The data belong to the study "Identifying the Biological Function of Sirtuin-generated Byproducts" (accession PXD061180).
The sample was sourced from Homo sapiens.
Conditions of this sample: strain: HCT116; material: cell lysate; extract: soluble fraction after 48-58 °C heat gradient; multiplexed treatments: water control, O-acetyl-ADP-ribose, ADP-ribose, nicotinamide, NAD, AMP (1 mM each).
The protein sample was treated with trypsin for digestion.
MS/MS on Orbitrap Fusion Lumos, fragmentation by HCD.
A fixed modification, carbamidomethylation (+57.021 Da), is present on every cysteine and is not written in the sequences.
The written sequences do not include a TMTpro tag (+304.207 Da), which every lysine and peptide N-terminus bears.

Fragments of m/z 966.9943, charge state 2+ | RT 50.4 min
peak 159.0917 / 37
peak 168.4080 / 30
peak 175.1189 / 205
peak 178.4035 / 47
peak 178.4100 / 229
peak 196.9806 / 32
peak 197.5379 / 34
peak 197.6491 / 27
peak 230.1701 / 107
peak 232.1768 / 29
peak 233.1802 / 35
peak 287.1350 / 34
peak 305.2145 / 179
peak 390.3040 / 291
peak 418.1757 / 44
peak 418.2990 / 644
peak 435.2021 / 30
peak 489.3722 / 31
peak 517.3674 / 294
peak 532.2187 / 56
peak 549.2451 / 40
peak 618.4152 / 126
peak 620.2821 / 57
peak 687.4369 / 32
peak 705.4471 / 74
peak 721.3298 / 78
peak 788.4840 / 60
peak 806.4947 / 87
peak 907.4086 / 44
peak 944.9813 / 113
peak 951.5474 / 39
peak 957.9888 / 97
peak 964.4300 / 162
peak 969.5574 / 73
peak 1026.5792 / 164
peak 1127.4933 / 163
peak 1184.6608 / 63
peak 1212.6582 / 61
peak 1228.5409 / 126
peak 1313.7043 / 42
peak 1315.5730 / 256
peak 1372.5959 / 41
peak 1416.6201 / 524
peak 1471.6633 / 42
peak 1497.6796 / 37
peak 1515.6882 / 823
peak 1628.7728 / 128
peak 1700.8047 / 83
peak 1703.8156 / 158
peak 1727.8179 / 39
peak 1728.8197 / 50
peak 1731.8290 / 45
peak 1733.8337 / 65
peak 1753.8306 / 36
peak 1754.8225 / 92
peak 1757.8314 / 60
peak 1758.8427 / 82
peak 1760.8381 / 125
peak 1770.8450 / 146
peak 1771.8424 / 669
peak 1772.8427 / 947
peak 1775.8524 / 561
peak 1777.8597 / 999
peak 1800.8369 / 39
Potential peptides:
#1 IVTSTYGWTANMER - confident, 99%
Elemental formula: C79[13C]7H134N20[15N]2O26S
Calculated mass: 1931.9736 Da
Intensity explained: 50%
Backbone bonds with an ion: 12 of 13
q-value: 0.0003
Peak annotations: 159.0917 is imm. W, 175.1189 is y1, 287.1350 is y2-NH3, 305.2145 is whole tag, 390.3040 is a1, 418.1757 is y3-NH3, 418.2990 is b1, 435.2021 is y3, 489.3722 is a2, 517.3674 is b2, 532.2187 is y4-NH3, 549.2451 is y4, 618.4152 is b3, 620.2821 is y5, 687.4369 is b4-H2O, 705.4471 is b4, 721.3298 is y6, 788.4840 is b5-H2O, 806.4947 is b5, 907.4086 is y7, 951.5474 is b6-H2O, 957.9888 is precursor-H2O++, 964.4300 is y8, 969.5574 is b6, 1026.5792 is b7, 1127.4933 is y9, 1184.6608 is a8, 1212.6582 is b8, 1228.5409 is y10, 1313.7043 is b9, 1315.5730 is y11, 1416.6201 is y12, 1497.6796 is y13-H2O, 1515.6882 is y13